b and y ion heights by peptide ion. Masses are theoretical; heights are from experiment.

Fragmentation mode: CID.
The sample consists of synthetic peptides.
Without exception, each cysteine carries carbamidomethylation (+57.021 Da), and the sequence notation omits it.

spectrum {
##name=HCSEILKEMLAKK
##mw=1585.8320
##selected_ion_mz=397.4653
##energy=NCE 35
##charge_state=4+
# m/z (Th)	Rel. Int.	Ion
147.113	15.0	y1
173.626	6.0	y3 2+
197.461	3.0	y5 3+
230.168	7.0	y4 2+
240.476	4.0	y6 3+
257.589	7.0	b4 2+
275.208	10.0	y2
283.174	3.0	y7 3+
295.688	28.0	y5 2+
298.097	18.0	b2
314.131	7.0	b5 2+
320.869	18.0	y8 3+
333.164	3.0	b8 3+
346.245	86.0	y3
358.563	74.0	y9 3+
360.210	8.0	y6 2+
370.673	11.0	b6 2+
376.844	3.0	b9 3+
385.129	17.0	b3
414.539	1.0	b10 3+
424.257	51.0	y7 2+
430.588	6.0	y11 3+
434.721	6.0	b7 2+
438.218	1.0	b11 3+
459.329	35.0	y4
480.799	100.0	y8 2+
483.932	66.0	y12 3+
499.242	89.0	b8 2+
514.171	83.0	b4
537.341	65.0	y9 2+
564.762	79.0	b9 2+
590.369	7.0	y5
601.862	6.0	y10 2+
621.305	6.0	b10 2+
627.255	28.0	b5
645.378	2.0	y11 2+
656.823	2.0	b11 2+
719.412	21.0	y6
720.871	7.0	b12 2+
740.340	27.0	b6
847.507	3.0	y7
868.435	3.0	b7
}

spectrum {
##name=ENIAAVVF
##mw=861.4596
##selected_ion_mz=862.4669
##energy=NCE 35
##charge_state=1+
# m/z (Th)	Rel. Int.	Ion
428.214	3.0	b4
435.260	2.0	y4
499.251	11.0	b5
598.320	75.0	b6
619.381	1.0	y6
697.388	100.0	b7
}

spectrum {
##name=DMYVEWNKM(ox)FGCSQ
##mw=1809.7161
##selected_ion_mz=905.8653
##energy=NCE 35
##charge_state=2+
# m/z (Th)	Rel. Int.	Ion
394.139	12.0	y3
410.138	15.0	b3
451.161	31.0	y4
509.206	10.0	b4
533.737	1.0	b8 2+
587.244	3.0	y9 2+
598.229	51.0	y5
607.254	2.0	b9 2+
638.249	23.0	b5
651.766	2.0	y10 2+
680.789	3.0	b10 2+
701.300	9.0	y11 2+
709.299	12.0	b11 2+
745.264	10.0	y6
782.832	20.0	y12 2+
789.315	23.0	b12 2+
824.328	34.0	b6
832.831	39.0	b13 2+
848.352	13.0	y13 2+
873.359	44.0	y7
938.371	9.0	b7
987.402	25.0	y8
1066.466	8.0	b8
1173.482	33.0	y9
1213.502	67.0	b9
1302.524	28.0	y10
1360.570	100.0	b10
1401.593	7.0	y11
1417.592	31.0	b11
1577.622	43.0	b12
1664.654	13.0	b13
}

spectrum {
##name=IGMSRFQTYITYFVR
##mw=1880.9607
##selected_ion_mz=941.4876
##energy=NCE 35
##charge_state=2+
# m/z (Th)	Rel. Int.	Ion
389.185	3.6	b4
410.710	3.6	b7 2+
421.256	25.0	y3
461.234	3.6	b8 2+
542.766	7.1	b9 2+
545.286	32.2	b5
584.319	46.4	y4
599.308	7.1	b10 2+
649.832	10.7	b11 2+
669.348	10.7	y10 2+
685.367	75.0	y5
692.355	14.3	b6
731.363	10.7	b12 2+
747.399	21.4	y11 2+
790.915	10.7	y12 2+
798.451	53.6	y6
804.898	14.3	b13 2+
820.413	25.0	b7
854.432	7.1	b14 2+
884.946	7.1	y14 2+
921.461	100.0	b8
961.514	57.1	y7
1062.562	67.9	y8
1084.524	28.6	b9
1190.620	64.3	y9
1197.609	53.6	b10
1298.656	21.4	b11
1337.689	75.0	y10
1461.719	17.9	b12
1580.822	3.6	y12
1608.788	7.1	b13
1707.856	7.1	b14
}

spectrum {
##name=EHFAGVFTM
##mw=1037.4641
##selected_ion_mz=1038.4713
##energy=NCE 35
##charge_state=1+
# m/z (Th)	Rel. Int.	Ion
398.174	2.0	y3
414.177	11.0	b3
485.214	8.0	b4
542.236	10.0	b5
625.301	9.0	y6
641.304	100.0	b6
772.370	21.0	y7
788.373	77.0	b7
889.420	62.0	b8
909.429	6.0	y8
}

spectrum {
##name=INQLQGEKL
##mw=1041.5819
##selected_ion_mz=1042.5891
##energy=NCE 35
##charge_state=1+
# m/z (Th)	Rel. Int.	Ion
356.193	34.8	b3
446.261	29.0	y4
469.277	23.2	b4
574.320	42.0	y5
597.336	34.8	b5
654.357	8.7	b6
687.404	52.2	y6
783.400	100.0	b7
815.462	26.1	y7
911.495	42.0	b8
929.505	75.3	y8
}

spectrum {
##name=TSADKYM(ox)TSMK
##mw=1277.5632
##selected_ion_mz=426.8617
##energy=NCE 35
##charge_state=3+
# m/z (Th)	Rel. Int.	Ion
189.087	14.1	b2
365.185	5.6	y3
375.151	1.4	b4
388.669	1.4	y6 2+
452.717	2.8	y7 2+
466.233	1.4	y4
510.230	9.9	y8 2+
545.749	100.0	y9 2+
589.265	22.5	y10 2+
}

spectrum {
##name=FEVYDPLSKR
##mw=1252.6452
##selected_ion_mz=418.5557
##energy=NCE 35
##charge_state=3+
# m/z (Th)	Rel. Int.	Ion
175.119	2.0	y1
277.118	31.0	b2
300.695	76.0	y5 2+
358.208	3.0	y6 2+
376.187	7.0	b3
390.246	7.0	y3
439.740	26.0	y7 2+
489.274	100.0	y8 2+
503.330	2.0	y4
553.796	18.0	y9 2+
600.383	4.0	y5
654.277	17.0	b5
715.410	2.0	y6
}

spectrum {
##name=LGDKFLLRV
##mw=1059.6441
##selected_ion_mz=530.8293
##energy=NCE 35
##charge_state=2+
# m/z (Th)	Rel. Int.	Ion
171.113	2.0	b2
274.187	9.0	y2
286.140	7.0	b3
387.271	20.0	y3
388.263	23.0	y6 2+
414.235	13.0	b4
445.777	17.0	y7 2+
472.290	65.0	b8 2+
474.287	44.0	y8 2+
500.355	53.0	y4
561.303	15.0	b5
647.424	100.0	y5
674.387	8.0	b6
775.519	10.0	y6
787.471	7.0	b7
890.546	4.0	y7
943.572	2.0	b8
947.567	3.0	y8
}